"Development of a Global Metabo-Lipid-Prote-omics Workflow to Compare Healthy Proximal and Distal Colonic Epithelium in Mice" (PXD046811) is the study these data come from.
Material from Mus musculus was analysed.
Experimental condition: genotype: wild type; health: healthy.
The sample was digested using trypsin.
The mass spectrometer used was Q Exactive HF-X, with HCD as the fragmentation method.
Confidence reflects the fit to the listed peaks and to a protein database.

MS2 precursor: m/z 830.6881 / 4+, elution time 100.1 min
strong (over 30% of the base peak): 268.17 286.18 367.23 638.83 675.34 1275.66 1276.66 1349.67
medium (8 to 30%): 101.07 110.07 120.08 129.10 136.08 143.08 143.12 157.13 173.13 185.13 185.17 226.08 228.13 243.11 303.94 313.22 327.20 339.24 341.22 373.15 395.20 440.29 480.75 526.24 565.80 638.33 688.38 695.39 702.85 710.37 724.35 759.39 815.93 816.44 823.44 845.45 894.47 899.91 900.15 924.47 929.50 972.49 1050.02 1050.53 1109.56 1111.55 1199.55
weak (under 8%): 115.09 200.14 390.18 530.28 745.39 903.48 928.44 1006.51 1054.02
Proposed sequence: IPADQGIAGHVATTGQILNIPDAYAHPLFYR
Reliability: highly likely
Close rivals: none in contention
Modifications: none
Mass error: +2.5 ppm
Explained intensity: 26%
Cleavages seen: 10 of 30
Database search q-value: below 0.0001
Neutral mass: 3318.723 Da
Order taken from the database: I1-G9, T13-Q16, L18-N19, P21-Y24, A25-H26, P27-R31
Peak identities:
mz,ion
695.39,y(5)
903.48,y(7)
1349.67,y(11)
675.34,y(11)^2
845.45,y(14)^2
823.44,b(9)
480.75,b(10)^2
530.28,b(11)^2
565.80,b(12)^2
759.39,b(16)^2
815.93,b(17)^2
929.50,b(19)^2
341.22,internal ILN
101.07,imm. Q
110.07,imm. H
120.08,imm. F
136.08,imm. Y
816.44,b(17)^2 isotope